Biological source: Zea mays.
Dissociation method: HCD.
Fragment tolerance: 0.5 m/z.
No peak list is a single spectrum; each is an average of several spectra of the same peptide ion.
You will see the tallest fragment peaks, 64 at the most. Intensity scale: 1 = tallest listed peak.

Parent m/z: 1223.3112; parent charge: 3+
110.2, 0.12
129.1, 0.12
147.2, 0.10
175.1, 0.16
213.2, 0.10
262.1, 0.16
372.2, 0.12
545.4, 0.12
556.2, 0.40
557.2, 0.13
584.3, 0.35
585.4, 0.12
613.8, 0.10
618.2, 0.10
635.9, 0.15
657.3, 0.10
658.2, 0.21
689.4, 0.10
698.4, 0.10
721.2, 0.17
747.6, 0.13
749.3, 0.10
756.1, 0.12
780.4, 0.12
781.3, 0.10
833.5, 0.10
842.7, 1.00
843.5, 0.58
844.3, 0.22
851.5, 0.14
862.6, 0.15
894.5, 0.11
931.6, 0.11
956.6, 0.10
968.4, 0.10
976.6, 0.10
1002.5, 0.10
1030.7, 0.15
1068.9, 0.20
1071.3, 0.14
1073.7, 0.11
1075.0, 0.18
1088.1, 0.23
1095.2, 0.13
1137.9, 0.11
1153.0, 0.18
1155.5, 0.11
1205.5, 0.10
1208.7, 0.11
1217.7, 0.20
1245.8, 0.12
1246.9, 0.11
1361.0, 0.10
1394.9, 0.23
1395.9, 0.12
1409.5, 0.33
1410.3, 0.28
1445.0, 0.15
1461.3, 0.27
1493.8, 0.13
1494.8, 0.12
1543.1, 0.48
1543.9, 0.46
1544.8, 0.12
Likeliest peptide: LVSFHPVAPTQGAQTSTSEVHVHNLVIEQSLVSR
Certainty: highly likely, 90%
PTMs: none | Share of listed intensity explained: 43% | Order not fixed by the main ion series: L1-V2, S3-H5, P6-V7, P9-G12, A13-H21, H23-N24, I27-E28, Q29-V32
Peak identities: 175.1 y1 +R, 262.1 y2 +S, 689.4 y6, 931.6 y8 +IE, 1030.7 y9 +V, 1394.9 y12 +HNL, 1493.8 y13 +V, 747.6 y13(2+), 1409.5 y26(2+), 1445.0 y27(2+) +A, 1543.1 y29(2+) +PV, 213.2 b2 +LV, 584.3 b5 +SFH, 780.4 b7 +PV, 851.5 b8 +A, 618.2 b12(2+), 1088.1 b21(2+), 1137.9 b22(2+) +V, 842.7 b24(3+) +HN, 833.5 b8-H2O, 110.2 immonium H, 585.4 b5+i, 1395.9 y12+i, 1494.8 y13+i